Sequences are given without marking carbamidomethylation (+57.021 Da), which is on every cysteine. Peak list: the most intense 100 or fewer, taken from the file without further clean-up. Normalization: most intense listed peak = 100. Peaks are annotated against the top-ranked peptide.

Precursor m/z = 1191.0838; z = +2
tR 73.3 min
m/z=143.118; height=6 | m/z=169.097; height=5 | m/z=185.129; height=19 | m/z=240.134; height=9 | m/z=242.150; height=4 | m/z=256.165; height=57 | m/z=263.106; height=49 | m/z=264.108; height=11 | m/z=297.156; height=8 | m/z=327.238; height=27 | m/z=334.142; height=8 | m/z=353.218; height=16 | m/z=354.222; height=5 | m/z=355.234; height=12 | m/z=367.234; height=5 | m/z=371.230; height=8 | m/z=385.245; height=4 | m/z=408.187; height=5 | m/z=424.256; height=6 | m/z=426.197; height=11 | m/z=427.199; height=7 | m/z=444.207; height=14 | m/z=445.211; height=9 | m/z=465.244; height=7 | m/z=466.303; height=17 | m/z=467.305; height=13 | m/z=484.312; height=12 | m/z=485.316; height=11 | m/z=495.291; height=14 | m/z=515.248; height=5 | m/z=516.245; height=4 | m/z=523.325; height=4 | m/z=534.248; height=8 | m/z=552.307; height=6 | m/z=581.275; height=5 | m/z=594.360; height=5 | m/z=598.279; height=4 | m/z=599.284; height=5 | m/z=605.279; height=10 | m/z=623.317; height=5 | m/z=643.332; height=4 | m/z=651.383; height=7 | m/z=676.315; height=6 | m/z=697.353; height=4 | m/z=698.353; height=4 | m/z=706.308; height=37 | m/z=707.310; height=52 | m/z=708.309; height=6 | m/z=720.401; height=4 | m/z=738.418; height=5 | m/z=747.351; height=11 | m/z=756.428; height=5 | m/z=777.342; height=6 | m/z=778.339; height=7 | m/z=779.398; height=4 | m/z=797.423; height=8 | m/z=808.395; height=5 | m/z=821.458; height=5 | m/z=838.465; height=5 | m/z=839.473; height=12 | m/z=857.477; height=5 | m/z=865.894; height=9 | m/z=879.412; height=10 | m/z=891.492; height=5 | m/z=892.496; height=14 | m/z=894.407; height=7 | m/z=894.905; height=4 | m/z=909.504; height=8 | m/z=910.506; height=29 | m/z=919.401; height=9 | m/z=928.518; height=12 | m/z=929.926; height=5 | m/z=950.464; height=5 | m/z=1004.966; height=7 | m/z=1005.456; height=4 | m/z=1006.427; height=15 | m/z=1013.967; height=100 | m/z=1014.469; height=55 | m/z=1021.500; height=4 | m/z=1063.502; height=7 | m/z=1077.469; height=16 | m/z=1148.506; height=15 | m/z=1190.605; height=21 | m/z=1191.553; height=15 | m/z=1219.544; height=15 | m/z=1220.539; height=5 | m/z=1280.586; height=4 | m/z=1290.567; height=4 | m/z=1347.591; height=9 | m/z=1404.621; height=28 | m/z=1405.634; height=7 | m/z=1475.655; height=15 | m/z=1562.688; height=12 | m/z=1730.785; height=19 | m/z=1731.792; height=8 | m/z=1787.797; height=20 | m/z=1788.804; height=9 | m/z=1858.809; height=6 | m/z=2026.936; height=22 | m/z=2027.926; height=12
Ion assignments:
605.279  y5
676.315  y6
747.351  y7
919.401  y9
1006.427  y10
1077.469  y11
1148.506  y12
1219.544  y13
1290.567  y14
1347.591  y15
1404.621  y16
1475.655  y17
1562.688  y18
1730.785  y20
865.894  y20++
1787.797  y21
894.407  y21++
929.926  y22++
2026.936  y24
1013.967  y24++
1063.502  y25++
185.129  b2
256.165  b3
355.234  b4
523.325  b6
594.360  b7
651.383  b8
1004.966  y24-H2O++
327.238  a4
169.097  internal PA
240.134  internal PAA
242.150  internal AAV
297.156  internal PAAG
465.244  internal PAAGPA
894.905  y21++ M+1
1014.469  y24++ M+1
1220.539  y13 M+1
1405.634  y16 M+1
1731.792  y20 M+1
1788.804  y21 M+1
2027.926  y24 M+1
First choice: LAAVPAAGPASAGGAAAASGDAAAEEEK (high)
PTMs: none; Formula: C99H161N29O39; Calculated mass: 2380.1506 Da; Precursor error: +1.0 ppm; Explained intensity: 51%; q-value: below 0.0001; Order not shown by the fragments: L1-A2, P5-A6, P9-A10, G20-D21, A24-K28

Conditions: Proteins were cut into peptides with trypsin. Note that fragmentation was by HCD.